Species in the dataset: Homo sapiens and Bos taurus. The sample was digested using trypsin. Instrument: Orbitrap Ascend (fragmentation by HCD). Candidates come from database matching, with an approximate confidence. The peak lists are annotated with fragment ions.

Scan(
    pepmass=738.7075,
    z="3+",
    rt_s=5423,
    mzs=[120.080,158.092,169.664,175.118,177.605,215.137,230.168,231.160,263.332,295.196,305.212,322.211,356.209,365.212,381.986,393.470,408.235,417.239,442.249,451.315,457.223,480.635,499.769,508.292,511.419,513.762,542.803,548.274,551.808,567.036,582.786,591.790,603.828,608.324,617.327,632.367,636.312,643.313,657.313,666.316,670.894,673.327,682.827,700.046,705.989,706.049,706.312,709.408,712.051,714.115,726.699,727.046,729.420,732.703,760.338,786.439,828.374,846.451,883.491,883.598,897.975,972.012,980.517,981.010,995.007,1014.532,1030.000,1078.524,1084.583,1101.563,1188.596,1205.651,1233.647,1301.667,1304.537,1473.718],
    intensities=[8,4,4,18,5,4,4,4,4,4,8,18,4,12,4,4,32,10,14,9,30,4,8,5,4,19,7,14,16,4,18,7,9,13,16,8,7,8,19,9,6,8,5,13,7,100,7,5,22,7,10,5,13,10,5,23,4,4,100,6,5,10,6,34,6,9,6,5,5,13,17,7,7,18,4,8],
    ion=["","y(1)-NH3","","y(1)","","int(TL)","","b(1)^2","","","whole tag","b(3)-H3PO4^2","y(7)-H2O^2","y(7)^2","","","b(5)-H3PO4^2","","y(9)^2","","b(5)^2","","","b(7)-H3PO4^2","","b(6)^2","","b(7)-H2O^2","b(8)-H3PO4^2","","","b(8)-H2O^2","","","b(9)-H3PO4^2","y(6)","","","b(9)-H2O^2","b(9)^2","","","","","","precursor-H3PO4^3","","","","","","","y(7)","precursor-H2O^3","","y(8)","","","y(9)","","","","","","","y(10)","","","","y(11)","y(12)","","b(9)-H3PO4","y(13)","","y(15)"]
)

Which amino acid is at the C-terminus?
That is arginine (R).

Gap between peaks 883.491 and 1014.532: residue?
Gap: 131.041 | Match: methionine (M) | Residue mass: 131.040

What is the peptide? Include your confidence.
(tmtpro)-RLS(ph)GDLSSMPGPGTLSVR
ID confidence: firm

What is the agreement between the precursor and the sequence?
The deviation from the calculated m/z of 738.7139 is -8.7 ppm.

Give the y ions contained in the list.
y1, y6, y7, y8, y9, y10, y11, y12, y13 and y15.